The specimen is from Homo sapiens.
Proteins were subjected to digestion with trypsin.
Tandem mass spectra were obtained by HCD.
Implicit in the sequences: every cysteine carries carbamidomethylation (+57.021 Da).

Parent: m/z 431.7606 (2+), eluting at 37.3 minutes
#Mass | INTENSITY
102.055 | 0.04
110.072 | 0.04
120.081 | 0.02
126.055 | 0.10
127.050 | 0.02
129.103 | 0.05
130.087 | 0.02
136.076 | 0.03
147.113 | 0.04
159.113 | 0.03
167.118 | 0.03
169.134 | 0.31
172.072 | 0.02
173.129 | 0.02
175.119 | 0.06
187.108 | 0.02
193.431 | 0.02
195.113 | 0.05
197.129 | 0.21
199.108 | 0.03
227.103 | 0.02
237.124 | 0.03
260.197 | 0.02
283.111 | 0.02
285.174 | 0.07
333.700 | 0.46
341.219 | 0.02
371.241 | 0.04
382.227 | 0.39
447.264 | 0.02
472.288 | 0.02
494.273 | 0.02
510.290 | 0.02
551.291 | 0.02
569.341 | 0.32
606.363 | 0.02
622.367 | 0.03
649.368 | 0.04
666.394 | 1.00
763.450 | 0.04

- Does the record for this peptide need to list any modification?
  No, none to report.

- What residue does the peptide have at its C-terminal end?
  Arginine (R)

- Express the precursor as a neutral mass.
  Evaluating 2 × (m/z − 1.00728) gives 861.507 Da.

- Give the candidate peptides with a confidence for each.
  VPPPTPVR - 99%

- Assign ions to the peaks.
  175.119 y1, 371.241 y3, 472.288 y4, 569.341 y5, 285.174 y5++, 666.394 y6, 333.700 y6++, 763.450 y7, 382.227 y7++, 197.129 b2, 649.368 y6-NH3, 169.134 a2, 167.118 internal PP-CO, 195.113 internal PP, 199.108 internal PT

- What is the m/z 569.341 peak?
  That's y5 at m/z 569.341, in other words the last 5 residues (PTPVR), charge 1+.